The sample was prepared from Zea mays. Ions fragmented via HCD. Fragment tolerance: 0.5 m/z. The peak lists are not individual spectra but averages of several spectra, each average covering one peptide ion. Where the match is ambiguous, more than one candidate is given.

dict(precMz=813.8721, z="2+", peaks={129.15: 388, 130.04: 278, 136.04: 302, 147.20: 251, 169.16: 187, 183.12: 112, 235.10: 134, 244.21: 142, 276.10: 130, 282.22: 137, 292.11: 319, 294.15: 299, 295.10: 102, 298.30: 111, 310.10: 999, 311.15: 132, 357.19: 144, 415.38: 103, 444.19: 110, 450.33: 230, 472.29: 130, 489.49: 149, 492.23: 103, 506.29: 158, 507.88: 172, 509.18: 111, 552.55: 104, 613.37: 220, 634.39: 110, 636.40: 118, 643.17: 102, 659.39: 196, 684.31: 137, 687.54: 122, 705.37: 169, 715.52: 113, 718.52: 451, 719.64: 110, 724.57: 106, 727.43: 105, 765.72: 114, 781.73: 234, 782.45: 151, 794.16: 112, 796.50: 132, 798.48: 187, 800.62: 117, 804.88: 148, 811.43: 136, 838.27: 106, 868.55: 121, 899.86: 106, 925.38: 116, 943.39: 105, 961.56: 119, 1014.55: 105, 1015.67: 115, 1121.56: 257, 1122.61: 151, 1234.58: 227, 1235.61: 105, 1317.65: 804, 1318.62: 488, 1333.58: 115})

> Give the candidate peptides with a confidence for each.
DGHPVC[Carbamidomethyl]YNAYGVFK
Estimated confidence: high, 99%

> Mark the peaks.
129.15 -> y1-H2O | 136.04 -> Imm-Y | 147.20 -> y1 | 282.22 -> a3 | 292.11 -> b3-H2O | 294.15 -> y2 | 310.10 -> b3 | 415.38 -> b7^2 | 450.33 -> y4 | 506.29 -> b5 | 507.88 -> b9^2 | 613.37 -> y5 | 659.39 -> y11^2 | 684.31 -> y6 | 798.48 -> y7 | 804.88 -> prec-H2O^2 | 811.43 -> b7-H2O | 925.38 -> b8-H2O | 943.39 -> b8 | 961.56 -> y8 | 1014.55 -> b9 | 1121.56 -> y9 | 1122.61 -> y9 13C | 1234.58 -> b11 | 1235.61 -> b11 13C | 1317.65 -> y11 | 1318.62 -> y11 13C | 1333.58 -> b12

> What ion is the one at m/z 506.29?
The ion b5 accounts for m/z 506.29: the first 5 residues (DGHPV), charge 1+.

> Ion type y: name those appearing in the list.
y1, y2, y4, y5, y6, y7, y8, y9 and y11.

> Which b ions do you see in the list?
b3, b5, b7, b8, b9, b11 and b12.